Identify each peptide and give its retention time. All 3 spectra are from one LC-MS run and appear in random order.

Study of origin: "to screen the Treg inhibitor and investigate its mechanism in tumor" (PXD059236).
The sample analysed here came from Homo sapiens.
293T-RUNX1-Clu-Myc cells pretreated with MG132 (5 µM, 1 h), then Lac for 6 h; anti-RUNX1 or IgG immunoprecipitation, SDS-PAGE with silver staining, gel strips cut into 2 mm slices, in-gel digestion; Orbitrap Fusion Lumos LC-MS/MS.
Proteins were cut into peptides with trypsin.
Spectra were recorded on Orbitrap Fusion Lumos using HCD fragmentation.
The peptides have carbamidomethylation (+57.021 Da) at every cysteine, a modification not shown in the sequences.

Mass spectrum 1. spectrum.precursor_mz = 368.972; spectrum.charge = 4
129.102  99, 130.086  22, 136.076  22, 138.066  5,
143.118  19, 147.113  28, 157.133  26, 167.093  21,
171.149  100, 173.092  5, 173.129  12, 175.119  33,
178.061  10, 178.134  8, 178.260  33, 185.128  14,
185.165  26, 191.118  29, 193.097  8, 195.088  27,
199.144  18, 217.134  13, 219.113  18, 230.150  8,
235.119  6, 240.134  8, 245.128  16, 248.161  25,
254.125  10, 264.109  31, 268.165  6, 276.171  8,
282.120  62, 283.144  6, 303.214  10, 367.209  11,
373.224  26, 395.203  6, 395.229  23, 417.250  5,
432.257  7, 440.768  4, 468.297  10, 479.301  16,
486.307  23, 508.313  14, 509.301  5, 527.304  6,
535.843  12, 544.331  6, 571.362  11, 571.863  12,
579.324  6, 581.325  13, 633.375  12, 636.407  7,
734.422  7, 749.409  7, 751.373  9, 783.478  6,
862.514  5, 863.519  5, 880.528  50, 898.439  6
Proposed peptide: VVLSGHPFKIFTK
Confidence: confident, 99%
Marked peaks: a2 at 171.149, y1-H2O at 129.102, internal-SGH at 282.120, y7 at 880.528, internal-SGH-H2O at 264.109, y1 at 147.113, internal-PFK at 373.224, y2 at 248.161, y3 at 395.229, internal-PFKI at 486.307, y1-NH3 at 130.086, b2 at 199.144, y4 at 508.313, y10^2+ at 581.325, internal-PFKIF at 633.375, y2-H2O at 230.150, internal-PFKIFT at 734.422, y5 at 636.407, y7-NH3^2+ at 432.257, y6 at 783.478, internal-LSGH at 395.203, y8^2+ at 509.301, y7-H2O isotope at 863.519, y7-H2O at 862.514, y7^2+ at 440.768
RT (min): 34.2

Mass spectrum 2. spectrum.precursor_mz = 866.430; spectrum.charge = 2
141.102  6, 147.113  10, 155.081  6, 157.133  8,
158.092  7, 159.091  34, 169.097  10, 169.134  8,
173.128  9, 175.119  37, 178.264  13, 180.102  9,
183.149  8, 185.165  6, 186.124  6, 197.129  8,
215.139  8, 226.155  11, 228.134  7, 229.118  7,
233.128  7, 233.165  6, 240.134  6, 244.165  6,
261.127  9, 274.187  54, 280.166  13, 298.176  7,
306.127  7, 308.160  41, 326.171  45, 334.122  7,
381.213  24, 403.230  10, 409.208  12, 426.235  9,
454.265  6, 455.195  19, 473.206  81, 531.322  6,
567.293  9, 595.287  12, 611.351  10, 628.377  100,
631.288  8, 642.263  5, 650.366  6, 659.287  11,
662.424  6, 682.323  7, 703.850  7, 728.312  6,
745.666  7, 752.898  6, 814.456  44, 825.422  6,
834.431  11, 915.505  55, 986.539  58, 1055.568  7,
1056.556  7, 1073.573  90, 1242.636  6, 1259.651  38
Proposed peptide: (pyro)-QTLM(ox)WSATWPKEVR
Confidence: confident, 99%
Marked peaks: y5 at 628.377, y9 at 1073.573, b4 at 473.206, y8 at 986.539, y7 at 915.505, y2 at 274.187, b3 at 326.171, y6 at 814.456, b3-H2O at 308.160, y10 at 1259.651, y1 at 175.119, Imm-W at 159.091, b4-H2O at 455.195, b4-CH4SO at 409.208, b5-CH4SO at 595.287, b5 at 659.287, internal-PK at 226.155, prec-CH4SO^2+ at 834.431, y3 at 403.230, y5-NH3 at 611.351, internal-LM(ox) at 261.127, internal-TL at 215.139, a5 at 631.288, internal-TL-H2O at 197.129, y1-NH3 at 158.092, internal-M(ox)W at 334.122, y9-H2O at 1055.568, y11^2+ at 703.850, a3 at 298.176, b6-CH4SO at 682.323, y9-NH3 at 1056.556, internal-M(ox)W-CO at 306.127, internal-EV at 229.118, internal-PKEV at 454.265, b6-H2O at 728.312, y4 at 531.322, y10-NH3 at 1242.636, b5-NH3 at 642.263
RT (min): 43.9

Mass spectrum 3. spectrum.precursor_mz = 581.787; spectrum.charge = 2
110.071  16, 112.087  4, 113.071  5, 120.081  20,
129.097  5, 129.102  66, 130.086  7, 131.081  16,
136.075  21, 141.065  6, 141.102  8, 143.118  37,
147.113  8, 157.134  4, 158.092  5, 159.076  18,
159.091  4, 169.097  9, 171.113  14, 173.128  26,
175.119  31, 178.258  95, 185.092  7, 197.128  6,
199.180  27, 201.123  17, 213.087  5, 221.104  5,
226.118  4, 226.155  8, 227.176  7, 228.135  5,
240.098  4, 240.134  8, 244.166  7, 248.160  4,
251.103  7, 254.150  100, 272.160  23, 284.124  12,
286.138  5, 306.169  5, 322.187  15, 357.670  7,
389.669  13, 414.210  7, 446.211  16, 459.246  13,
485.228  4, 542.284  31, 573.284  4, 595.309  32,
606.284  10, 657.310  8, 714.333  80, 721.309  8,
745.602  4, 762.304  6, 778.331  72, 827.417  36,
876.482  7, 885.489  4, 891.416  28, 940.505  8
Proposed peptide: ASLLGDM(ox)HFR
Confidence: confident, 99%
Marked peaks: b3-H2O at 254.150, y6-CH4SO at 714.333, y6 at 778.331, y7-CH4SO at 827.417, y4-CH4SO at 542.284, y1 at 175.119, y7 at 891.416, b3 at 272.160, Imm-F at 120.081, b2 at 159.076, Imm-H at 110.071, y7^2+ at 446.211, a2 at 131.081, y2 at 322.187, y6^2+ at 389.669, y3 at 459.246, y4 at 606.284, y5 at 721.309, y5-CH4SO at 657.310, y8-CH4SO at 940.505, a3 at 244.166, y7-CH4SO^2+ at 414.210, y6-CH4SO^2+ at 357.670, b2-H2O at 141.065, internal-LGD at 286.138, y1-NH3 at 158.092, Imm-R-NH3 at 112.087
RT (min): 28.0